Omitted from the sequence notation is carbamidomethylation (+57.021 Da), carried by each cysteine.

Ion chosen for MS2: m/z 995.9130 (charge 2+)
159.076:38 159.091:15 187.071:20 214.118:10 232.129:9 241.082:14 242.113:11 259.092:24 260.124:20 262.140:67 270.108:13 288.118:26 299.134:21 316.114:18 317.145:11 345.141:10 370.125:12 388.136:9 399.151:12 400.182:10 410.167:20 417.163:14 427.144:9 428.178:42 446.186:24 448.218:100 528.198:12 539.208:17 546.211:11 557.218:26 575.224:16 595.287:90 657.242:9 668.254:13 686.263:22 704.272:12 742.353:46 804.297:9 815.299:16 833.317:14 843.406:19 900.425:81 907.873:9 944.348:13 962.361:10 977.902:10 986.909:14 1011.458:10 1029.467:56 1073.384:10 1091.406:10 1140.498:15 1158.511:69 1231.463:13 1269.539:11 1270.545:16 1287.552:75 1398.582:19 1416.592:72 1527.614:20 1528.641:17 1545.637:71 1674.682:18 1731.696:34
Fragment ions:
ion	m/z
b2	159.076
Imm-W	159.091
internal GE	187.071
a3	232.129
internal EE-H2O	241.082
b3-H2O	242.113
internal EE	259.092
b3	260.124
y2	262.140
internal TGE-H2O	270.108
internal TGE	288.118
b4-H2O	299.134
internal GEE	316.114
b4	317.145
internal GTGE	345.141
internal EEE-H2O	370.125
internal EEE	388.136
internal TGEE	417.163
b5-H2O	428.178
b5	446.186
y3	448.218
b6-H2O	557.218
y4	595.287
b7-H2O	686.263
b7	704.272
y5	742.353
b8-H2O	815.299
b8	833.317
y6	843.406
y7	900.425
y15-H2O^2+	907.873
b9-H2O	944.348
b9	962.361
precursor-H2O^2+	986.909
y8-H2O	1011.458
y8	1029.467
b10-H2O	1073.384
b10	1091.406
y9-H2O	1140.498
y9	1158.511
b12-H2O	1231.463
y10-H2O	1269.539
y10-H2O M+1	1270.545
y10	1287.552
y11-H2O	1398.582
y11	1416.592
y12-H2O	1527.614
y12	1545.637
y13	1674.682
y14	1731.696
What it could be:
  TGTGEEEEEEGTFFWDK, probability 0.99
Mods: none
Chemical formula: C87H119N19O35
Theoretical neutral mass: 1989.8116 Da
Share of listed intensity explained: 89%
Bonds covered: 14 of 16
Protein match: Uncharacterized lipoprotein aq_1262 (aq_1262, O67301)

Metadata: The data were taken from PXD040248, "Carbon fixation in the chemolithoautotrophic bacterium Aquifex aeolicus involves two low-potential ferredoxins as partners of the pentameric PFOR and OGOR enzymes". The sample was prepared from Aquifex aeolicus. Sample details: strain: VF5; material: cells; medium: SME mineral medium with thiosulfate under H2/CO2; time: late exponential phase; extract: total protein extract (5% SDS), S-Trap digestion. Enzymatic digestion was performed using trypsin. Note that the data were acquired on Q Exactive with HCD fragmentation.